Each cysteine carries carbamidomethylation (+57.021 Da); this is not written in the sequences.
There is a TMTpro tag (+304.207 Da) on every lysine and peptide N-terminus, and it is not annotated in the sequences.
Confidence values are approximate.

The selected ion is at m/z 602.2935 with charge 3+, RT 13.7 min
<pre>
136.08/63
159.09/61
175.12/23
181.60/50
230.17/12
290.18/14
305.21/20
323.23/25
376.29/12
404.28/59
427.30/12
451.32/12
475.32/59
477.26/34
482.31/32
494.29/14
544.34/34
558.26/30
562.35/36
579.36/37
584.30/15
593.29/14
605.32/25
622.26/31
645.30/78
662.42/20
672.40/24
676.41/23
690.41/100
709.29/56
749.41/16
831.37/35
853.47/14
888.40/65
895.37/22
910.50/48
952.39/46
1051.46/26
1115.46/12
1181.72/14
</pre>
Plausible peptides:
1) VASQYGWSGNM(+15.99)ER [0.99]
Intensity explained: 74%; Bonds covered: 9 of 12; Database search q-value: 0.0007; Species: Mus musculus; Neutral mass: 1803.859 Da; Cleavage: one end was not made by the enzyme; Stretches of unproven order: G9-E12
Annotated peaks:
<pre>
136.08/63 (Y immonium)
159.09/61 (W immonium)
175.12/23 (y(1))
181.60/50 (?)
230.17/12 (?)
290.18/14 (?)
305.21/20 (tag ion)
323.23/25 (?)
376.29/12 (a(1))
404.28/59 (b(1))
427.30/12 (?)
451.32/12 (?)
475.32/59 (b(2))
477.26/34 (?)
482.31/32 (?)
494.29/14 (?)
544.34/34 (b(3)-H2O)
558.26/30 (y(5)-CH4SO)
562.35/36 (b(3))
579.36/37 (?)
584.30/15 (?)
593.29/14 (?)
605.32/25 (?)
622.26/31 (y(5))
645.30/78 (y(6)-CH4SO)
662.42/20 (a(4))
672.40/24 (b(4)-H2O)
676.41/23 (?)
690.41/100 (b(4))
709.29/56 (y(6))
749.41/16 (?)
831.37/35 (y(7)-CH4SO)
853.47/14 (b(5))
888.40/65 (y(8)-CH4SO)
895.37/22 (y(7))
910.50/48 (b(6))
952.39/46 (y(8))
1051.46/26 (y(9)-CH4SO)
1115.46/12 (y(9))
1181.72/14 (?)
</pre>

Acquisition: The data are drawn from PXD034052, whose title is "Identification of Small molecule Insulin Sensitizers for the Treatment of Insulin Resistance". The sample originates from Mus musculus. Conditions of this sample: multiplex: pooled TMTpro-16plex channels of mixed experimental conditions. For digestion, trypsin was used. Peptides were fragmented with HCD and the spectra were recorded on Orbitrap Eclipse.